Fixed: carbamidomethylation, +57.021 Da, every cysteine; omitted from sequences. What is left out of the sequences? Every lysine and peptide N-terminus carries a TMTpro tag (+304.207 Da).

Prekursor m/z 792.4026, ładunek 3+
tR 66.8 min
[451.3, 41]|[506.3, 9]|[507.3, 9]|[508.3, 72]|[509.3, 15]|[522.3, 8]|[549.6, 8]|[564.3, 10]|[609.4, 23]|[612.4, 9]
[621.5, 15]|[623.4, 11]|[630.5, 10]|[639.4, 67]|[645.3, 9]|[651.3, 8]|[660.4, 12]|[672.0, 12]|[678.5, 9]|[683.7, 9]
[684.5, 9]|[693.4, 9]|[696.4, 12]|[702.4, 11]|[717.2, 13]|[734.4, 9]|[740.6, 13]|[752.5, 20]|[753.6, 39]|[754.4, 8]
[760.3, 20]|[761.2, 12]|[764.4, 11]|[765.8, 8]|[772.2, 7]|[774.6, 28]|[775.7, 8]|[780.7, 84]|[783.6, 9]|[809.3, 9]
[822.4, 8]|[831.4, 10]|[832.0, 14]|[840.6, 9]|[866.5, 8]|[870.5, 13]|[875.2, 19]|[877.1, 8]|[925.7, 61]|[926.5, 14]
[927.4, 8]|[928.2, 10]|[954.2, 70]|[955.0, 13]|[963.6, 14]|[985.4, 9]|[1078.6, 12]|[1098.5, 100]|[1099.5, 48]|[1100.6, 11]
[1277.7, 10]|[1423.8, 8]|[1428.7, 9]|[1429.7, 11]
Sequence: SYGEEDIPFYSSSTGK - secure
PTMs: only the fixed ones
Elemental formula: C94[13C]14H161N19[15N]4O36
Precursor error: +1.4 ppm
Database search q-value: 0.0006
Species: Homo sapiens
Precursor neutral mass: 2374.186 Da
Stretches of unproven order: S1-G3, E4-D6, P8-F9
Peak identities: {"y1": 451.3, "y2": 508.3, "y3": 609.4, "y4": 696.4, "y5": 783.6, "y6": 870.5, "y9": 1277.7, "y9^2+": 639.4, "b3": 612.4, "b6": 985.4, "b7": 1098.5, "b9^2+": 672.0, "b12^2+": 840.6, "b12-18^2+": 831.4, "b14-18^2+": 925.7, "b15-18^2+": 954.2, "y11^2+ or b10^2+": 753.6, "y2 isotope": 509.3, "b7 isotope": 1099.5}

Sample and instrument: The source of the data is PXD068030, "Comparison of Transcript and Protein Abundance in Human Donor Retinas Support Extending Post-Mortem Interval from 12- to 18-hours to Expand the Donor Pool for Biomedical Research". This one is from Homo sapiens. Proteolytic enzyme: trypsin. The spectra come from Orbitrap Eclipse, and fragmentation was by CID. Fragment masses are of low resolution, good to about 0.5 m/z.